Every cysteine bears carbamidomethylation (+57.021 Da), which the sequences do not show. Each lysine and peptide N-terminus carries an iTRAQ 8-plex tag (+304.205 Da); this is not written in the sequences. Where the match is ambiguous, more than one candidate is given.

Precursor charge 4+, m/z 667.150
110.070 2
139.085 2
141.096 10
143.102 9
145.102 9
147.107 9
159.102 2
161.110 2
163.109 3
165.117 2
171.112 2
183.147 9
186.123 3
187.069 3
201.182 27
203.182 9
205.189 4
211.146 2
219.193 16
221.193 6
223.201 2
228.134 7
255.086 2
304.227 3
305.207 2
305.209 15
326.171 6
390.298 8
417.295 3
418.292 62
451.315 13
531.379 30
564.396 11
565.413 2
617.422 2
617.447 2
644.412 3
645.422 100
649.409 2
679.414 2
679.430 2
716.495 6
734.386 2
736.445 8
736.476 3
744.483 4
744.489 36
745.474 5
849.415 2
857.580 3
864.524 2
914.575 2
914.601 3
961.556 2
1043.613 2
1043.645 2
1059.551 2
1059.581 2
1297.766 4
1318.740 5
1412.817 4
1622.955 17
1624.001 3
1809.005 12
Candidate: IINVIGEPIDEKGDLK
Assignment confidence: 0.99
Modifications: only the fixed ones
Elemental formula: C99[13C]21H205N28[15N]3O35
Monoisotopic mass: 2664.5830 Da
Cleavages seen: 13 of 15
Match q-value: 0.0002
Protein: ATP synthase subunit beta (Ahy_A09g042123, A0A444XW77)
Ions assigned:
ion	m/z
internal-IG	171.11
internal-GE	187.07
internal-IN	228.13
whole tag	305.21
internal-PID	326.17
a1	390.30
b1	418.29
y1	451.32
b2	531.38
y2	564.40
a3	617.42
b3	645.42
y6^2	649.41
y3	679.43
a4	716.50
y4	736.45
b4	744.49
b5	857.58
b6	914.60
y12^2	961.56
b7	1043.65
y14-NH3^2	1059.58
y7	1412.82
y9	1622.96
y11	1809.01

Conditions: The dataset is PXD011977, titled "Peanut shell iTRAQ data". The sample material stems from Arachis hypogaea. Proteomic identification and quantitation of peanut shells under different treatment conditions. Samples were iTRAQ-labelled, pooled into two multiplexed sets, and each set was separated into high-pH reversed-phase fractions analysed by LC-MS/MS. Conditions of this sample: run type: fraction series; material: shell; extract: high-pH reversed-phase peptide fraction; itraq channels: mixed treatment conditions. The proteins underwent trypsin digestion. The instrument used was TripleTOF 5600.